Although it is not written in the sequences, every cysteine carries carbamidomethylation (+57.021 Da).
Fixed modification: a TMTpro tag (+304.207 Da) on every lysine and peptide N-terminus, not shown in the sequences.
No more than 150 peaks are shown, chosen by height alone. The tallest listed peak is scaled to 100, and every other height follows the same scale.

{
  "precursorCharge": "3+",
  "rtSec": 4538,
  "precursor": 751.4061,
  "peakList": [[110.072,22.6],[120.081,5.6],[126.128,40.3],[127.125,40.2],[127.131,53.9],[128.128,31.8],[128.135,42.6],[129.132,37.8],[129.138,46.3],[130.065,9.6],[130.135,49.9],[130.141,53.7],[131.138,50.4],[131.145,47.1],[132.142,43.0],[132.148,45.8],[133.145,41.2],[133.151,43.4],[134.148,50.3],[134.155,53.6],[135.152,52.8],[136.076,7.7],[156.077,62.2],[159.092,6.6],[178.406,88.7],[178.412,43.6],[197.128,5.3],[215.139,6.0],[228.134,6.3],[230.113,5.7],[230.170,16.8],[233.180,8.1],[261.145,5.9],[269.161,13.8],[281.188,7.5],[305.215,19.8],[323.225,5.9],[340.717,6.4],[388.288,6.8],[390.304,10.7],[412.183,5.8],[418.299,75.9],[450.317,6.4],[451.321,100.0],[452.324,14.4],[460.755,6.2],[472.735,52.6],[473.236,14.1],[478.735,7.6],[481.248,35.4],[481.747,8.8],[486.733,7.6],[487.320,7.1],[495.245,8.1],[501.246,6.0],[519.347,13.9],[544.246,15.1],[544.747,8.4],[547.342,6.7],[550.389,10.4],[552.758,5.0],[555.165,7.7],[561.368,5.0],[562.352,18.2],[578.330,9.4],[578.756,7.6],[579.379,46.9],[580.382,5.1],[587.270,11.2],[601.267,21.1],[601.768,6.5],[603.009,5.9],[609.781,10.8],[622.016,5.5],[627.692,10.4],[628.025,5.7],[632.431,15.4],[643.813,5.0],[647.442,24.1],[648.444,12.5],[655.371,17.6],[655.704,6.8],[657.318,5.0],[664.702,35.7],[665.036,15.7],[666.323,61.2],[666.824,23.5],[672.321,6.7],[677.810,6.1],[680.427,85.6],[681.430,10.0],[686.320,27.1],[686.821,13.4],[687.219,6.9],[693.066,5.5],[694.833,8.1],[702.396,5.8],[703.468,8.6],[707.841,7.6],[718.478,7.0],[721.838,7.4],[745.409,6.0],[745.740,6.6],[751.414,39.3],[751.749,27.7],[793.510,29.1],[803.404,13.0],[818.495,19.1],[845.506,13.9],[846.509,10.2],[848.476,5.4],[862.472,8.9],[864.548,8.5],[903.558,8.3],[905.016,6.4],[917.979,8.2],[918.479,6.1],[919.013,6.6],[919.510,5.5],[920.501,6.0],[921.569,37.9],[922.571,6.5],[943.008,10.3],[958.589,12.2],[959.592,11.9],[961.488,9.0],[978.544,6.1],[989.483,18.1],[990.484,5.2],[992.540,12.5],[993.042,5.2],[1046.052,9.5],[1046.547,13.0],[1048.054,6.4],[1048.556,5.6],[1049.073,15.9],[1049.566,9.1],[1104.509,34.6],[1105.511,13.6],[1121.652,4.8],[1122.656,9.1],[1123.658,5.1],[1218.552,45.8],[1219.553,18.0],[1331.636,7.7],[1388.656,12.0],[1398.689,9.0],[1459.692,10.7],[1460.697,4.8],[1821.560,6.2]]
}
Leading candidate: ICD[-18.0106]QWDNLGALTQK (90%)
Mods: dehydration on D3; Elemental formula: C87[13C]14H160N22[15N]4O29S; Matched intensity: 54%; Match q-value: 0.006; Source protein: Alpha-actinin-1 (ACTN1, P12814); Protein positions: 479-492
Labelled peaks:
  451.32 y1
  579.38 y2
  680.43 y3
  340.72 y3(2+)
  793.51 y4
  864.55 y5
  921.57 y6
  418.30 b1
  578.33 b2
  803.40 b4
  989.48 b5
  1104.51 b6
  1218.55 b7
  1331.64 b8
  1388.66 b9
  1459.69 b10
  561.37 y2-H2O
  562.35 y2-NH3
  903.56 y6-H2O
  390.30 a1
  961.49 a5
  159.09 immonium W
  305.22 tag ion
  126.13 reporter ion
  127.13 reporter ion
  127.13 reporter ion
  128.13 reporter ion
  128.14 reporter ion
  129.13 reporter ion
  129.14 reporter ion
  130.14 reporter ion
  130.14 reporter ion
  131.14 reporter ion
  131.15 reporter ion
  132.14 reporter ion
  132.15 reporter ion
  133.15 reporter ion
  133.15 reporter ion
  134.15 reporter ion
  134.16 reporter ion
  135.15 reporter ion
  452.32 y1+i
  580.38 y2+i
  681.43 y3+i
  922.57 y6+i
  990.48 b5+i
  1105.51 b6+i
  1219.55 b7+i
  1460.70 b10+i

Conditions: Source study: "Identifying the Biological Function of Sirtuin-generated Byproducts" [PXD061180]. The analysed material came from Homo sapiens. Sample details: strain: HCT116; material: cell lysate; extract: soluble fraction after 48-58 °C heat gradient; multiplexed treatments: water control, O-acetyl-ADP-ribose, ADP-ribose, nicotinamide, NAD, AMP (1 mM each). Digestion was done with trypsin. Note that the data were acquired on Orbitrap Fusion Lumos with HCD fragmentation.